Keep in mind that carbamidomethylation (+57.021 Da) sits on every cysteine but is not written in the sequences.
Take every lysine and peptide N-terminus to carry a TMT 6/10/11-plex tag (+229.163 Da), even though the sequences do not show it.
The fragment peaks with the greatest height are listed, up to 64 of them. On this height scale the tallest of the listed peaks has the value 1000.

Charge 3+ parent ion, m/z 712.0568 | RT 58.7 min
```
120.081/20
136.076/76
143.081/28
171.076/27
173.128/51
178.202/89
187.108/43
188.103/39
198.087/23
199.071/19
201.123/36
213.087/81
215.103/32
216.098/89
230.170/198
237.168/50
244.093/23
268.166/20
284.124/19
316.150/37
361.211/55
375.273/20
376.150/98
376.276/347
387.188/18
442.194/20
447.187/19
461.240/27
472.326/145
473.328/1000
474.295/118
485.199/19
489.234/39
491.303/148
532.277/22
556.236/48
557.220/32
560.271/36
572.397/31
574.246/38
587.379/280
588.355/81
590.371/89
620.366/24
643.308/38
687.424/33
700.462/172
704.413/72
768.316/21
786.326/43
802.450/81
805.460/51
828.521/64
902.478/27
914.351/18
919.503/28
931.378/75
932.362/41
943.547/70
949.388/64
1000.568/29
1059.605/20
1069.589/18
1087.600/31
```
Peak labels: 230.170 = cleaved tag, 361.211 = b1, 376.276 = y1, 474.295 = b2, 491.303 = y2, 587.379 = b3, 590.371 = y3, 700.462 = b4, 704.413 = y4, 805.460 = y5, 828.521 = b5, 902.478 = y6-NH3, 919.503 = y6, 943.547 = b6, 1000.568 = b7, 1059.605 = a8, 1069.589 = b8-H2O, 1087.600 = b8
Suggested sequence: MILIQDGSQNTNVDK (very high, 99%)
Modifications: only the fixed ones | Precursor mass error: -0.9 ppm | Intensity explained: 38% | Backbone bonds with an ion: 14 of 14 | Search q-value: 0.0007 | From protein: Far upstream element-binding protein 2 (Khsrp, Q3U0V1) | Position in protein: 268-282 | Neutral mass: 2133.149 Da | Order not fixed by the main ion series: none

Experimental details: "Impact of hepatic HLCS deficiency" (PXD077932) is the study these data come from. The sample was obtained from Mus musculus. Sample conditions: run type: fraction series; material: liver; genotype: Hlcs floxed; time: 24 h fasted; tmt mix: eGFP-injected control and iCre-injected Hlcs liver knockout; fraction: 8. The digest was prepared with trypsin. Instrument: Orbitrap Fusion Lumos, HCD.